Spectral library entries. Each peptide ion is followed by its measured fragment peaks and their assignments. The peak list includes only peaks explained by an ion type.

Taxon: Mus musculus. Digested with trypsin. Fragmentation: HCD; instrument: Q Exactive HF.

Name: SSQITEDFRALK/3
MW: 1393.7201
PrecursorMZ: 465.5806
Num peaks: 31
101.071 84 imm. Q
102.055 43 imm. E
120.081 39 imm. F
129.102 69 y1-H2O
130.086 51 y1-NH3
147.076 83 a2
147.113 74 y1
157.061 16 b2-H2O
175.071 43 b2
187.144 18 internal IT-CO
197.128 50 internal IT-H2O
203.103 23 internal TE-CO
215.138 21 internal IT
216.098 30 internal SQ
231.098 11 internal TE
260.196 18 y2
285.120 17 b3-H2O
303.131 10 b3
317.705 67 y5^2
375.216 10 y6^2
439.740 19 y7^2
488.297 11 internal FRAL
490.263 100 y8^2
546.806 41 y9^2
601.829 21 y10-H2O^2
602.320 54 y10-NH3^2
634.404 60 y5
749.426 44 y6
860.466 10 y7-H2O
878.472 48 y7
979.518 82 y8
Posterior probability: 0.99

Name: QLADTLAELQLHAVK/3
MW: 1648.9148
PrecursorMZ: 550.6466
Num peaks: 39
101.071 36 a1
102.055 45 imm. E
110.072 52 imm. H
129.102 65 y1-H2O
130.087 56 y1-NH3
147.113 98 y1
173.091 18 internal AE-CO
185.128 19 internal LA
187.072 28 internal AD
187.144 42 internal TL-CO
197.128 100 internal TL-H2O
201.087 33 internal AE
214.155 53 a2
215.138 37 internal TL
217.082 19 internal DT
225.123 26 b2-NH3
242.149 24 b2
270.108 22 internal ADT-H2O
288.118 35 internal ADT
296.161 18 b3-NH3
314.170 18 internal LAE
317.219 37 y3
404.758 18 y7^2
410.202 21 b4-H2O
421.258 15 internal LHAV
454.281 46 y4
504.796 35 y9^2
511.250 34 b5-H2O
512.239 25 b5-NH3
544.641 17 parent-H2O^3
561.333 18 y10^2
567.365 56 y5
624.333 38 b6-H2O
678.383 16 y6-NH3
695.414 77 y6
808.500 64 y7
824.408 50 b8-H2O
937.539 66 y8
1008.585 84 y9
Posterior probability: 0.99

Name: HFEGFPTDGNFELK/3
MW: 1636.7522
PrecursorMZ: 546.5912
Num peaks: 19
102.055 7 imm. E
110.072 54 imm. H
120.081 100 imm. F
129.102 46 y1-H2O
130.086 25 y1-NH3
147.113 50 y1
257.139 12 a2
260.197 33 y2
285.134 34 b2
334.141 10 internal FEG
371.229 9 y3-H2O
389.240 8 y3
396.164 8 b3-H2O
471.197 29 b4
590.272 35 a5
618.266 61 b5
707.368 19 y6
923.437 14 y8
1002.482 9 y9-H2O
Posterior probability: 0.99